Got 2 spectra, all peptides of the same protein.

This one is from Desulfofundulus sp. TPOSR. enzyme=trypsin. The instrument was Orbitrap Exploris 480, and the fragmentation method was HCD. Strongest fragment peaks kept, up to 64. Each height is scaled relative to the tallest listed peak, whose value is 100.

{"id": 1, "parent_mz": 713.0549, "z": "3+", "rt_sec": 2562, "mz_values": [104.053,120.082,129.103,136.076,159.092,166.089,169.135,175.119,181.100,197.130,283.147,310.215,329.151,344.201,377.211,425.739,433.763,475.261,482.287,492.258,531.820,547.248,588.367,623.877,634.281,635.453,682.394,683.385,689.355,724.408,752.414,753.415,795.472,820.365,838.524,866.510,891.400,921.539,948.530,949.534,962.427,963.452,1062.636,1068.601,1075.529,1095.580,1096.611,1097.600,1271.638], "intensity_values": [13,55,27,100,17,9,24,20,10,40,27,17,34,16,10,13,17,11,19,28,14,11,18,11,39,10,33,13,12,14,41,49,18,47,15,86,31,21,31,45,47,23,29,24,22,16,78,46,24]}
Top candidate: RLVPTDLAPVLAAWSEENR (0.99)
Assignments: 159.092 is immonium W, 175.119 is y_1, 310.215 is internal LVP, 433.763 is b_8²⁺, 482.287 is b_9²⁺, 531.820 is b_10²⁺, 547.248 is y_4, 588.367 is b_11²⁺, 623.877 is b_12²⁺, 634.281 is y_5, 682.394 is b_6, 795.472 is b_7, 820.365 is y_6, 866.510 is b_8, 891.400 is y_7, 962.427 is y_8, 1062.636 is b_10, 1075.529 is y_9, 1271.638 is y_11

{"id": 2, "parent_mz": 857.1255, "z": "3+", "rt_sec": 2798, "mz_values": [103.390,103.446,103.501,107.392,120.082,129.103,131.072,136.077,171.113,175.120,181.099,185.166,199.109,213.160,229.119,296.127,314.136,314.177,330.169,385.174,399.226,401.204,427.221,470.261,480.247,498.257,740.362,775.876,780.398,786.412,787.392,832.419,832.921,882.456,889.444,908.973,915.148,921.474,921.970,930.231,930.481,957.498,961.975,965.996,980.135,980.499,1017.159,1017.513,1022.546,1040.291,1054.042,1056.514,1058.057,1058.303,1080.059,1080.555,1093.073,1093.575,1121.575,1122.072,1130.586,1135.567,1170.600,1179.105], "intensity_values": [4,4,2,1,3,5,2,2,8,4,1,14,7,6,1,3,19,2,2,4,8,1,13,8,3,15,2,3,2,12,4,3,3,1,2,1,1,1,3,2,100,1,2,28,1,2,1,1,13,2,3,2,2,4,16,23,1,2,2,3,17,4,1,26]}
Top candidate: LVPTDLAPVLAAWSEENRSTMIR (0.99)
Assignments: 171.113 is internal PT-CO, 175.120 is y_1, 181.099 is internal PT-H2O, 185.166 is a_2, 199.109 is internal PT, 213.160 is b_2, 229.119 is internal DL, 296.127 is internal PTD-H2O, 314.136 is internal PTD, 330.169 is internal TDL, 401.204 is internal TDLA, 427.221 is internal PTDL, 498.257 is internal PTDLA, 740.362 is y_12²⁺, 775.876 is y_13²⁺, 786.412 is y_21³⁺, 832.419 is y_14²⁺, 832.921 is y_14²⁺ M+1, 921.474 is y_16-H2O²⁺, 921.970 is y_16-NH3²⁺, 930.481 is y_16²⁺, 957.498 is y_17-NH3²⁺, 965.996 is y_17²⁺, 1022.546 is y_18²⁺, 1080.059 is y_19²⁺, 1080.555 is y_19²⁺ M+1, 1121.575 is y_20-H2O²⁺, 1122.072 is y_20-NH3²⁺, 1130.586 is y_20²⁺, 1135.567 is y_9, 1170.600 is y_21-NH3²⁺, 1179.105 is y_21²⁺

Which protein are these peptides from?
Glutamine synthetase (SAMN02745219_02631, A0A1M6JK57, Desulfofundulus thermosubterraneus).

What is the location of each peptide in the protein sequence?
RLVPTDLAPVLAAWSEENR (297-315), LVPTDLAPVLAAWSEENRSTMIR (298-320).

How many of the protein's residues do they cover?
24 of the 439 residues, or 5%.